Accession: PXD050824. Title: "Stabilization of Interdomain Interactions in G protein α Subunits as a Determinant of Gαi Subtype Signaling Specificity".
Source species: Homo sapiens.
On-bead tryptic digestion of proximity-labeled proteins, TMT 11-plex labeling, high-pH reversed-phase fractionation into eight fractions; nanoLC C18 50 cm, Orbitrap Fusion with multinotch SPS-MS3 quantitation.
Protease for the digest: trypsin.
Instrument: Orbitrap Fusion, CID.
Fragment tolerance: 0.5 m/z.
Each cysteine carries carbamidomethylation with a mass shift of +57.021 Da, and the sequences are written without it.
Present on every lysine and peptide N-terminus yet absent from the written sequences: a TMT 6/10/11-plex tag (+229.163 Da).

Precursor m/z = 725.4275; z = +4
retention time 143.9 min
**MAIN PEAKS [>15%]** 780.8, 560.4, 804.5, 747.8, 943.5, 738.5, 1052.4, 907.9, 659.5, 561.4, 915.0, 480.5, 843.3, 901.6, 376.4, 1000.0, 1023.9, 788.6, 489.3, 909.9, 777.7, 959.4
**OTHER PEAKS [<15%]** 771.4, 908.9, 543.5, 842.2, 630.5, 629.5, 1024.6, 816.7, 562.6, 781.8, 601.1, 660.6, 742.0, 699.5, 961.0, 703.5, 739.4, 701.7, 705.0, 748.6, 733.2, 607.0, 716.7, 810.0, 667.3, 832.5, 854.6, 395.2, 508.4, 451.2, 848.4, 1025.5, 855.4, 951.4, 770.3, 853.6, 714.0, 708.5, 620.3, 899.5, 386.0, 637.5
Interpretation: SSLLSALLAEMDKVEGHVAIK
Confidence in the match: 0.99
Monoisotopic mass: 2897.6869 Da
Explained intensity: 61%
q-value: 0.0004
Precursor neutral mass: 2897.681 Da
Marked peaks: 376.4 y1 | 489.3 y2 | 543.5 b9++ or y3-NH3 | 560.4 y3 | 561.4 y3 13C | 630.5 b4 | 659.5 y4 | 660.6 y4 13C | 699.5 b5-H2O | 747.8 b17+++ | 777.7 y10++ | 780.8 b18+++ | 788.6 b6 | 804.5 b19+++ | 832.5 y19+++ | 843.3 y11++ | 853.6 y6 | 901.6 b7 | 907.9 y12++ | 943.5 y13++ | 959.4 b14++ | 1023.9 b15++ | 1052.4 b16++